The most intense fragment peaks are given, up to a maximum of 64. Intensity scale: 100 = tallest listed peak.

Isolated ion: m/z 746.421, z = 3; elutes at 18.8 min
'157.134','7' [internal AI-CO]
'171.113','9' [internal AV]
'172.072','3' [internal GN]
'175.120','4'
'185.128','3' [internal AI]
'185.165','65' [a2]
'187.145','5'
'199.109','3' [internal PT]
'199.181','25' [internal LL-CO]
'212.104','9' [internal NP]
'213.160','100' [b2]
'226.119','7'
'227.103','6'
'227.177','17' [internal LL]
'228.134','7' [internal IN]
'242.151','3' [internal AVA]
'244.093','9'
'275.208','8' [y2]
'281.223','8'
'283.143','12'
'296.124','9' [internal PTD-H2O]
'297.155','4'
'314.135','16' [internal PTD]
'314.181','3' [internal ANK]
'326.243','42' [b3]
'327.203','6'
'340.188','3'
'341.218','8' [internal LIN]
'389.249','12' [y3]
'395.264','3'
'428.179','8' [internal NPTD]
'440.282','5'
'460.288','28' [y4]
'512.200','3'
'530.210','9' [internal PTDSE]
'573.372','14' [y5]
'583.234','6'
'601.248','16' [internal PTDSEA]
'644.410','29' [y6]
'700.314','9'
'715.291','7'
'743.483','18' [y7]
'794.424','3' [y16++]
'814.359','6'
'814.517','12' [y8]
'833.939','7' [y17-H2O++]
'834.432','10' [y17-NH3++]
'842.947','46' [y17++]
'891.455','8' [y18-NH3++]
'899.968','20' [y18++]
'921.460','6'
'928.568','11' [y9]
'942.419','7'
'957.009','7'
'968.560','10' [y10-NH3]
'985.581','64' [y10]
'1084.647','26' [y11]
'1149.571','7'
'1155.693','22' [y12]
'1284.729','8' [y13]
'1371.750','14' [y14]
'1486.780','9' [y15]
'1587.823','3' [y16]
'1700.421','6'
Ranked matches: {"VLLINPTDSEAVGNAVAIANKK": "99%"}
Modifications: none
Explained intensity: 85%
Residues whose order the peaks leave open: V1-L2

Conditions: Sample conditions: organism: Anoplocephala perfoliata; material: excretory-secretory products (culture supernatant of adult worms); medium: supplemented DMEM; time: 5 h in vitro maintenance. Proteins were proteolysed with trypsin. Recorded on Q Exactive HF.